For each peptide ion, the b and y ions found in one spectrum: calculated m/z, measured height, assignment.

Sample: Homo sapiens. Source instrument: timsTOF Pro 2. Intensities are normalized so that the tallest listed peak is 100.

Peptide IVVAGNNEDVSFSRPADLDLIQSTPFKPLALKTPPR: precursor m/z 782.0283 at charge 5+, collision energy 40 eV
369.224 76 y_3
383.265 53 b_4
470.272 34 y_4
496.816 60 y_9(2+)
560.864 59 y_10(2+)
598.367 36 y_5
634.398 53 y_11(2+)
682.924 54 y_12(2+)
711.451 37 y_6
733.448 100 y_13(2+)
776.964 28 y_14(2+)
782.488 37 y_7
797.415 61 b_8
840.993 78 y_15(2+)
895.572 35 y_8
897.535 59 y_16(2+)
912.442 40 b_9
992.625 42 y_9
1000.490 50 b_19(2+)
1332.643 70 b_13
1364.841 41 y_12

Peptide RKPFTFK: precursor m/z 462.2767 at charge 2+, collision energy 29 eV
285.203 52 b_2
294.181 27 y_2
382.256 29 b_3
395.229 36 y_3
529.325 100 b_4
542.297 42 y_4
630.372 65 b_5
639.350 25 y_5
767.445 27 y_6
777.441 51 b_6

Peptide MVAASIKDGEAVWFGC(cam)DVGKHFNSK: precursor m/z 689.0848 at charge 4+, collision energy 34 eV
231.116 26 b_2
348.188 44 y_3
409.219 59 y_7(2+)
460.222 34 b_5
495.256 40 y_4
537.268 62 b_11(2+)
573.307 28 b_6
624.793 35 y_11(2+)
632.315 100 y_5
698.327 48 y_12(2+)
760.410 28 y_6
791.367 41 y_13(2+)
816.428 15 b_8
817.432 4 y_7
840.901 12 y_14(2+)
876.420 56 y_15(2+)
916.500 11 y_8
940.941 20 y_16(2+)
969.452 16 y_17(2+)
1002.492 11 b_10
1026.965 13 y_18(2+)
1031.527 14 y_9
1073.530 45 b_11
1091.013 31 y_19(2+)
1172.598 33 b_12
1191.557 31 y_10
1248.579 25 y_11
1358.677 16 b_13
1395.647 28 y_12

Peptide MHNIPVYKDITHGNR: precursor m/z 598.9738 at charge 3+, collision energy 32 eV
242.125 56 y_4(2+)
269.107 66 b_2
349.191 76 y_6(2+)
383.150 80 b_3
406.704 100 y_7(2+)
470.752 92 y_8(2+)
483.242 55 y_4
496.234 57 b_4
549.774 48 b_9(2+)
552.283 83 y_9(2+)
584.290 61 y_5
593.286 62 b_5
601.817 83 y_10(2+)
650.344 71 y_11(2+)
692.355 42 b_6
697.374 31 y_6
706.886 41 y_12(2+)
763.907 58 y_13(2+)
812.401 48 y_7
855.418 30 b_7
940.496 36 y_8
1098.540 38 b_9
1103.559 31 y_9
1299.680 7 y_11
1412.765 43 y_12

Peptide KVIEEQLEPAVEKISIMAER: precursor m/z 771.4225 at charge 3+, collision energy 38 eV
470.297 92 b_4
569.311 64 b_10(2+)
588.326 78 y_10(2+)
619.323 93 y_5
672.371 60 y_12(2+)
683.367 47 b_12(2+)
706.355 68 y_6
727.398 50 b_6
736.893 100 y_13(2+)
803.956 76 b_14(2+)
819.439 52 y_7
857.464 41 y_15(2+)
947.534 45 y_8
969.525 18 b_8
969.534 9 b_17(2+)
986.506 79 y_17(2+)
1043.048 71 y_18(2+)
1076.577 41 y_9
1137.615 72 b_10
1175.645 52 y_10
1236.683 17 b_11
1343.735 28 y_12
1365.726 36 b_12

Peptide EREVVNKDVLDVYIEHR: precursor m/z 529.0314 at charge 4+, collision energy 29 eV
286.151 65 b_2
312.178 46 y_2
359.188 52 y_5(2+)
408.722 16 y_6(2+)
441.220 72 y_3
466.235 60 y_7(2+)
485.751 23 b_8(2+)
514.262 18 b_4
535.285 63 b_9(2+)
554.305 81 y_4
572.311 65 y_9(2+)
591.828 23 b_10(2+)
613.330 86 b_5
649.341 85 b_11(2+)
693.872 47 y_11(2+)
698.875 100 b_12(2+)
717.368 60 y_5
727.373 38 b_6
750.894 56 y_12(2+)
780.407 73 b_13(2+)
816.436 54 y_6
855.468 42 b_7
931.463 34 y_7
970.495 35 b_8
1044.547 82 y_8

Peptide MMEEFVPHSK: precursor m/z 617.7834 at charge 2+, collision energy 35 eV
263.088 32 b_2
371.204 21 y_3
392.131 39 b_3
468.257 100 y_4
521.173 28 b_4
567.325 30 y_5
668.242 30 b_5
714.393 40 y_6
843.436 24 y_7
972.479 58 y_8
1103.519 30 y_9

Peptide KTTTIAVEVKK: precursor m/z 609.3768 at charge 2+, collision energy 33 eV
545.329 100 b_5
715.435 39 b_7
844.477 42 b_8
943.546 40 b_9
988.604 39 y_9
1071.641 44 b_10
1089.651 44 y_10

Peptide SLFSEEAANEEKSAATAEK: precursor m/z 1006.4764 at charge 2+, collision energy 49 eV
276.155 100 y_2
348.192 36 b_3
448.240 59 y_4
519.277 51 y_5
677.346 64 y_7
764.346 57 b_7
805.441 95 y_8
835.383 76 b_8
934.484 42 y_9
1063.527 44 y_10
1177.570 14 y_11
1248.607 49 y_12
1319.644 44 y_13
1335.606 49 b_12
1448.686 53 y_14
1493.675 25 b_14
1577.729 51 y_15

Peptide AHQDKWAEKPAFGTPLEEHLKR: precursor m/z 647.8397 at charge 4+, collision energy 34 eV
209.103 56 b_2
303.214 66 y_2
337.162 52 b_3
341.703 76 y_5(2+)
416.298 75 y_3
452.189 47 b_4
462.767 74 y_7(2+)
483.725 88 b_8(2+)
511.293 100 y_8(2+)
547.773 72 b_9(2+)
553.357 41 y_4
561.817 67 y_9(2+)
580.284 72 b_5
590.328 63 y_10(2+)
596.299 25 b_10(2+)
631.817 61 b_11(2+)
663.862 67 y_11(2+)
682.399 46 y_5
699.380 48 y_12(2+)
747.907 87 y_13(2+)
766.363 77 b_6
784.386 57 b_14(2+)
811.442 42 y_6
811.954 46 y_14(2+)
837.400 68 b_7
876.476 77 y_15(2+)
911.994 66 y_16(2+)
924.526 43 y_7
953.976 51 b_17(2+)
966.443 41 b_8
1021.579 55 y_8
1094.538 41 b_9
1122.627 38 y_9
1126.595 57 y_19(2+)
1179.648 32 y_10
1494.806 35 y_13

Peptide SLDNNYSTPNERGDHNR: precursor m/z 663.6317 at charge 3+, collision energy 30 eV
316.150 27 b_3
426.221 32 y_3
430.193 13 b_4
499.232 25 y_8(2+)
544.236 17 b_5
547.758 38 y_9(2+)
598.282 29 y_10(2+)
641.798 25 y_11(2+)
723.329 100 y_12(2+)
754.370 25 y_6
780.351 45 y_13(2+)
794.332 29 b_7
837.372 22 y_14(2+)
894.886 21 y_15(2+)
895.379 32 b_8

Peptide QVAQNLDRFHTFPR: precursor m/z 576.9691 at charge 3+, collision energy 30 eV
228.134 33 b_2
427.230 22 b_4
480.762 46 y_7(2+)
520.288 32 y_4
538.275 29 y_8(2+)
594.817 37 y_9(2+)
651.839 50 y_10(2+)
657.347 32 y_5
715.868 36 y_11(2+)
751.387 100 y_12(2+)

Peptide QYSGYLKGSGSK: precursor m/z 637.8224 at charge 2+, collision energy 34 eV
292.129 100 b_2
378.198 63 y_4
435.220 72 y_5
563.315 53 y_6
676.399 47 y_7
839.462 56 y_8
896.484 36 y_9
897.446 45 b_8
983.516 80 y_10
984.479 28 b_9
1041.500 18 b_10
1146.579 45 y_11